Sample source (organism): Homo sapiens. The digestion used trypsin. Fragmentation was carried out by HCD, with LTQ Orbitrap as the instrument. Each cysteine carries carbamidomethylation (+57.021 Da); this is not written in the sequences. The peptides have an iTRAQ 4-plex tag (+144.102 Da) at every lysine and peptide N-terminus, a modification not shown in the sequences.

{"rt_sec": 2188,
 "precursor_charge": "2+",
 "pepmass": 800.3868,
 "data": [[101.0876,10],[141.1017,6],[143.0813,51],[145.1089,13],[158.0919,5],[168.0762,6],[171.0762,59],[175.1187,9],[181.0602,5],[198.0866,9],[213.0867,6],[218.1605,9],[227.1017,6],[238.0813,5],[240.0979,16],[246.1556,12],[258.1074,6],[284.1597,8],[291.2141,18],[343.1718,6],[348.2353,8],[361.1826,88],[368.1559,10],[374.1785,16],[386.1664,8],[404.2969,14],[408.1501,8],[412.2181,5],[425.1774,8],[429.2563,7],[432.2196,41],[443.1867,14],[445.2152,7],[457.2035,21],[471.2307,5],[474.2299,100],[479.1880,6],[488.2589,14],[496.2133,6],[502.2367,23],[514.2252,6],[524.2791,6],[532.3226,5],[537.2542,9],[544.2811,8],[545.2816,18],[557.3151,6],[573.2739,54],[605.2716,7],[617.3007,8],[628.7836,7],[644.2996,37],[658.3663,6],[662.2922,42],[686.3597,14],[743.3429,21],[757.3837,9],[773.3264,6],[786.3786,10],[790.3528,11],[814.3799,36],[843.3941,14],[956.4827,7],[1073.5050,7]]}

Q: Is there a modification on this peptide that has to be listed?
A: No reportable modification.

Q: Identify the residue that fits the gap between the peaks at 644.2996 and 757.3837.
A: The gap is 113.0841, which matches leucine or isoleucine (L/I), residue mass 113.0841.

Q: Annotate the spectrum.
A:
y1 175.1187
y4 488.2589
y5 617.3007
y7 843.3941
y8 956.4827
b1 246.1556
b2 361.1826
b3 432.2196
b5 644.2996
b6 757.3837
y1-NH3 158.0919
y4-NH3 471.2307
b2-H2O 343.1718
a1 218.1605
ENQA internal 443.1867
intact tag 145.1089

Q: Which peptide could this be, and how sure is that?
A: TDAPDLPEENQAR
Estimated confidence: 99%
Other candidates: none found

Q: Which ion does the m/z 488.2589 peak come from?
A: Peak at m/z 488.2589, assigned y4: the last 4 residues (NQAR), charge 1+.

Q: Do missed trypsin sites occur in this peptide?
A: No, none.

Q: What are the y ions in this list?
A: y1, y4, y5, y7 and y8.

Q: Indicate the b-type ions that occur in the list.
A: b1, b2, b3, b5 and b6.